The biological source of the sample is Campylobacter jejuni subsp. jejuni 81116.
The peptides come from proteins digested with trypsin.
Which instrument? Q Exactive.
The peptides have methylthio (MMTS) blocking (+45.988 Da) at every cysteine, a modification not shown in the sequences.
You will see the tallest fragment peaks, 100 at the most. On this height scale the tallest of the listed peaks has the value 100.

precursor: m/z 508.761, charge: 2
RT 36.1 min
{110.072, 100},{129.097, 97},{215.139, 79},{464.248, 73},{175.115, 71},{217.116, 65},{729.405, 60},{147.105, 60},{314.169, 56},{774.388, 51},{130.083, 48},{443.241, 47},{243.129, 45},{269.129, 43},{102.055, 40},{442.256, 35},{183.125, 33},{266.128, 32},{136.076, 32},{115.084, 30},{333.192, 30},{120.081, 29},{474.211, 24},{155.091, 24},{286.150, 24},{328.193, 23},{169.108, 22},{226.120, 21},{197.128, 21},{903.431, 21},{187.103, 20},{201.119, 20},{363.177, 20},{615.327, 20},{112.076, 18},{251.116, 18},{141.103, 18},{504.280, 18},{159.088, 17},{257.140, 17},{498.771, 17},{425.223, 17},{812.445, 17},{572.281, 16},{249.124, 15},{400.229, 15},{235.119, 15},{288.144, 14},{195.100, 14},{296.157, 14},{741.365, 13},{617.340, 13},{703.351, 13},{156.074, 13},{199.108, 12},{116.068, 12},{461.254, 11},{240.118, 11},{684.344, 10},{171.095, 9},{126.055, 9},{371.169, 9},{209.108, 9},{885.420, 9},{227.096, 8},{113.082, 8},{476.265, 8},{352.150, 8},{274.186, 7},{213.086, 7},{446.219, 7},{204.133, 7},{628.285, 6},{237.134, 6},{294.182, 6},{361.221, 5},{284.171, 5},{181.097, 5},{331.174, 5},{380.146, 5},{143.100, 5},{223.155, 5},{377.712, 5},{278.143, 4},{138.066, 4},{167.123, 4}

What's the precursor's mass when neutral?
1015.507 Da, the result of (m/z minus 1.00728) times 2.

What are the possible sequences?
LEANQQWK - 0.99

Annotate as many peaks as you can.
333.19 = y2; 461.25 = y3; 703.35 = y5; 774.39 = y6; 903.43 = y7; 314.17 = b3; 443.24 = y3-H2O; 572.28 = y4-NH3; 885.42 = y7-H2O; 296.16 = b3-H2O; 215.14 = a2; 102.06 = E immonium

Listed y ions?
y2, y3, y5, y6 and y7.

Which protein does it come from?
5-hydroxyisourate hydrolase (uraH, A0A5Y8YAI3), residues 48 to 55.

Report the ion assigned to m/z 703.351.
The signal at m/z 703.351 corresponds to y5, namely the last 5 residues (NQQWK), charge 1+.